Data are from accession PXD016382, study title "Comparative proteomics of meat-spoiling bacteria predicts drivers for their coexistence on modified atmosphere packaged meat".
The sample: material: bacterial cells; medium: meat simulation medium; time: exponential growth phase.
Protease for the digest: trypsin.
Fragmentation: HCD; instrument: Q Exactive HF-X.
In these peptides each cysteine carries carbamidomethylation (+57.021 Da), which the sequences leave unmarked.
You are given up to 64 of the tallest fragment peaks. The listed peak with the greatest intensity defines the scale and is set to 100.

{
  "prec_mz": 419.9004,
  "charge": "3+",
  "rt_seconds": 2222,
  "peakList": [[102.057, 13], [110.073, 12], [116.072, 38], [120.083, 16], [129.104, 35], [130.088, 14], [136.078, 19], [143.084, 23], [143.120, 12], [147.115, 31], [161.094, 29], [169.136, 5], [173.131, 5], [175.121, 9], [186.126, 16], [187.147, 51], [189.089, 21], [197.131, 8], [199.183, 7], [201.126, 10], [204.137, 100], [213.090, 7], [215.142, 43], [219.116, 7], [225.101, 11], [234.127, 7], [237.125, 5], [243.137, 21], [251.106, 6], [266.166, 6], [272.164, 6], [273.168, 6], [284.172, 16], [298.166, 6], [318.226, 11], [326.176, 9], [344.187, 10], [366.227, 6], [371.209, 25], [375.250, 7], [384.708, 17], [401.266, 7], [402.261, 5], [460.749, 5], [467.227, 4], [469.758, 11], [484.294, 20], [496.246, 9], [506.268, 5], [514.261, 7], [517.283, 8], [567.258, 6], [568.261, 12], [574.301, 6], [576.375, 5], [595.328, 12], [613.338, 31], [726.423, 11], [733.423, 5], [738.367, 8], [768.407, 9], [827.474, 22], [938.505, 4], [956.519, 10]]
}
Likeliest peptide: STIETIEISHK (very high)
Mods: none; Molecular formula: C54H92N14O20; Theoretical neutral mass: 1256.6612 Da; Mass error: +14.4 ppm; Intensity explained: 38%; Cleavages seen: 9 of 10; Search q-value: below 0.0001; Observed mass: 1256.679 Da; Residues whose order the peaks leave open: S1-T2
Interpreted peaks: y1 147.115, y2 284.172, y3 371.209, y4 484.294, y5 613.338, y6 726.423, y7 827.474, y8 956.519, b2 189.089, y1-H2O 129.104, y1-NH3 130.088, y2-H2O 266.166, y5-H2O 595.328, y5-H2O^2 298.166, y8-H2O 938.505, y8-H2O^2 469.758, b5-H2O 514.261, a2 161.094, internal TIE-H2O 326.176, internal TIE 344.187, imm E 102.057, imm H 110.073